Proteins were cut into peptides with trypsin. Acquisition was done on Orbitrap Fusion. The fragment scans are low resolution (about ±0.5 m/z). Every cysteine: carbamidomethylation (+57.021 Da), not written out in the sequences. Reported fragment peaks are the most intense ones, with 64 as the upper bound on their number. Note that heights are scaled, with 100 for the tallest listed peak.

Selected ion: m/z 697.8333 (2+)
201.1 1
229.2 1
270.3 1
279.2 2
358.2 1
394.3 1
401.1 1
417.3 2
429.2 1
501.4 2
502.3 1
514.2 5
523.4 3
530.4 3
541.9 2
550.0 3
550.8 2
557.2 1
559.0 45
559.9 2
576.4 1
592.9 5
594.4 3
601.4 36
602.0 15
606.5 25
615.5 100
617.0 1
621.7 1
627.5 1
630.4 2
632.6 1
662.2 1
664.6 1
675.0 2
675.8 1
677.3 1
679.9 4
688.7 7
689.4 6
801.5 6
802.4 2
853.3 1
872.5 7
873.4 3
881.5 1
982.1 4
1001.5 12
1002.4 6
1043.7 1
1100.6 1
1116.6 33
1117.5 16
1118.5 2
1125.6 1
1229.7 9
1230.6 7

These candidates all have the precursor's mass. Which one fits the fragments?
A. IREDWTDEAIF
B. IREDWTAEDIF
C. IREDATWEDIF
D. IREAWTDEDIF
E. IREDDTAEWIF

Choose B, IREDWTAEDIF.

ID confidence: high, 99%
Identified fragments: 279.2 -> y2 | 501.4 -> b8^2+ | 514.2 -> b4 | 523.4 -> y4 | 559.0 -> b9^2+ | 594.4 -> y5 | 606.5 -> b10-18^2+ | 615.5 -> b10^2+ | 801.5 -> b6 | 802.4 -> b6 isotope | 872.5 -> b7 | 873.4 -> b7 isotope | 1001.5 -> b8 | 1002.4 -> b8 isotope | 1116.6 -> b9 | 1117.5 -> b9 isotope | 1229.7 -> b10 | 1230.6 -> b10 isotope